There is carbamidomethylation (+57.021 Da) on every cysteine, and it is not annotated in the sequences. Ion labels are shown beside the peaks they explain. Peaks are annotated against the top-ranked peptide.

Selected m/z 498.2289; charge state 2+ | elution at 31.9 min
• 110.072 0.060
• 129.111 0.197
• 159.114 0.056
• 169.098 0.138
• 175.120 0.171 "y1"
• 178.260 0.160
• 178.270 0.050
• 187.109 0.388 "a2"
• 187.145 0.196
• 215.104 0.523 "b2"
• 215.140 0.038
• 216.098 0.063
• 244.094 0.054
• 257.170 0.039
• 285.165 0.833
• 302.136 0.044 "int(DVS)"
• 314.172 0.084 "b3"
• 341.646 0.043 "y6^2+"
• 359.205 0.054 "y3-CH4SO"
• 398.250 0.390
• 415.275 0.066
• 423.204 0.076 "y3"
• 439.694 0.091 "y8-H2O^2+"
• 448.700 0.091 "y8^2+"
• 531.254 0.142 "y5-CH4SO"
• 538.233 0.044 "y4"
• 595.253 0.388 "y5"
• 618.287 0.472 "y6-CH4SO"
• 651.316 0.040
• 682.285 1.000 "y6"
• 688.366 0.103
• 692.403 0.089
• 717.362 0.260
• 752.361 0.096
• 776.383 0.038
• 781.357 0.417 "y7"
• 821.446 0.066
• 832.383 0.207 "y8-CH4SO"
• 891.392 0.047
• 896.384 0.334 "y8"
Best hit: VDVSGDM[Oxidation]TR [0.99]
Formula: C38H66N12O17S; Calculated monoisotopic mass: 994.4390 Da; Precursor mass error: +4.3 ppm; Backbone bonds with an ion: 7 of 8; Stretches of unproven order: M7-T8

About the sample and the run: Sample from Rhizobium etli CFN 42. Conditions of this sample: strain: CFN42; material: bacteroids from root nodules; setting: symbiosis with Phaseolus vulgaris; time: 18 days post-inoculation. Proteins were proteolysed with trypsin. Which instrument and fragmentation? LTQ and HCD.